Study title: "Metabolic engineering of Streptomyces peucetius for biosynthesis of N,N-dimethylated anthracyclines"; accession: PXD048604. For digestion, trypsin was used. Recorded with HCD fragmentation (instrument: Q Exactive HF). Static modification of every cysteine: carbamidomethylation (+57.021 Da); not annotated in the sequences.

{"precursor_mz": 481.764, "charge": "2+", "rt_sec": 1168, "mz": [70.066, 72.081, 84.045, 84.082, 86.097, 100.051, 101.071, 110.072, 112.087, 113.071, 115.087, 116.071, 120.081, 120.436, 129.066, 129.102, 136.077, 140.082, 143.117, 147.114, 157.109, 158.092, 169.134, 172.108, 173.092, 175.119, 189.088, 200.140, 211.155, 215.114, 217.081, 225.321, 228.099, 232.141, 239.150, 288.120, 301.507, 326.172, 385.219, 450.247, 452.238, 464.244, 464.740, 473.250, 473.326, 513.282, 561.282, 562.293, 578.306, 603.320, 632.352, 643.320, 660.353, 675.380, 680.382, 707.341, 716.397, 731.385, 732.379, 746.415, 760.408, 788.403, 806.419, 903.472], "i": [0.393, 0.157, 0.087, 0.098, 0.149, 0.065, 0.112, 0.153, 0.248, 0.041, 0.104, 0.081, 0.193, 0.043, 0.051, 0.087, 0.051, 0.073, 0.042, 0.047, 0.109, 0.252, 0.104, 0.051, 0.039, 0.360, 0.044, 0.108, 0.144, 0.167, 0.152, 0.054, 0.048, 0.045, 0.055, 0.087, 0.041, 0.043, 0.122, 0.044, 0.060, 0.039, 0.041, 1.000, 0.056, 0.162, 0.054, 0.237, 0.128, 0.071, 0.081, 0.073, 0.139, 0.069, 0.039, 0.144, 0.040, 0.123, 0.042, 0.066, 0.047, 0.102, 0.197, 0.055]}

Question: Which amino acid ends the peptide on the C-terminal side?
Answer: Arginine, i.e. R.

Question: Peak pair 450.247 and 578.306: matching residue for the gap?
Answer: Between the peaks lies a gap of 128.059, matching glutamine (Q), for which the residue mass is 128.059.

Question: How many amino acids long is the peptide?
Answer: 8 amino acid residues.

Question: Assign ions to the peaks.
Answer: 72.081 Imm-V; 84.045 Imm-E-H2O; 101.071 Imm-Q; 112.087 Imm-R-NH3; 120.081 Imm-F; 129.066 int AG; 157.109 y1-H2O; 158.092 y1-NH3; 175.119 y1; 215.114 y2-NH3; 232.141 y2; 239.150 b2-NH3; 385.219 b3; 450.247 y4; 473.250 p-NH3^2; 513.282 b4; 561.282 y5-NH3; 578.306 y5; 632.352 a5; 643.320 b5-NH3; 660.353 b5; 707.341 y6; 731.385 b6; 760.408 a7; 788.403 b7; 806.419 y7

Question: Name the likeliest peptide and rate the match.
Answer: RVEQFAGR [0.99]

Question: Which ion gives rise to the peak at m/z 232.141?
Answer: The peak at m/z 232.141 is y2: the last 2 residues (GR), charge 1+.

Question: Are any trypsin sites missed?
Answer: Uncut after R1; total 1.

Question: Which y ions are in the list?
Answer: y1, y2, y4, y5, y6 and y7.